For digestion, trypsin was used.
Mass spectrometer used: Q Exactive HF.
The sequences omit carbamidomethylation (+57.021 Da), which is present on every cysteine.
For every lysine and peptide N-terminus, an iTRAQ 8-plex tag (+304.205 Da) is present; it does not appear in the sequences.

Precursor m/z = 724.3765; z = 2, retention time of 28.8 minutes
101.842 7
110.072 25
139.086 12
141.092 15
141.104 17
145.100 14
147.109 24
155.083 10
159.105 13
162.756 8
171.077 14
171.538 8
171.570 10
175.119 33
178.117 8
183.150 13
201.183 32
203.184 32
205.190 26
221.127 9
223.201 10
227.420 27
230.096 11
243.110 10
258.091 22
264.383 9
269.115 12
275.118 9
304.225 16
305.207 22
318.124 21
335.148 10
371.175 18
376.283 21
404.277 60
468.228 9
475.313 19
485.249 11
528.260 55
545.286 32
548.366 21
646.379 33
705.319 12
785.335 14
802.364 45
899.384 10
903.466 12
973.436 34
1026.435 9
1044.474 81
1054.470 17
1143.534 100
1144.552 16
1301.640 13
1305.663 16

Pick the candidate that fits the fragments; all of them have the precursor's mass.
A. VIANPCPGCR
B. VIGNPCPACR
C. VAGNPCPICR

Candidate C. Matched fragment ions of the b and y series: 4 for A, 4 for B and 11 for C.

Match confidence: high
Labelled peaks: 175.119 is y1 | 335.148 is y2 | 545.286 is y4 | 705.319 is y5 | 802.364 is y6 | 973.436 is y8 | 1044.474 is y9 | 404.277 is b1 | 475.313 is b2 | 646.379 is b4 | 903.466 is b6 | 318.124 is y2-NH3 | 528.260 is y4-NH3 | 785.335 is y6-NH3 | 899.384 is y7-NH3 | 376.283 is a1 | 230.096 is internal PC-CO | 243.110 is internal AGN | 258.091 is internal PC | 371.175 is internal CPI | 468.228 is internal PCPI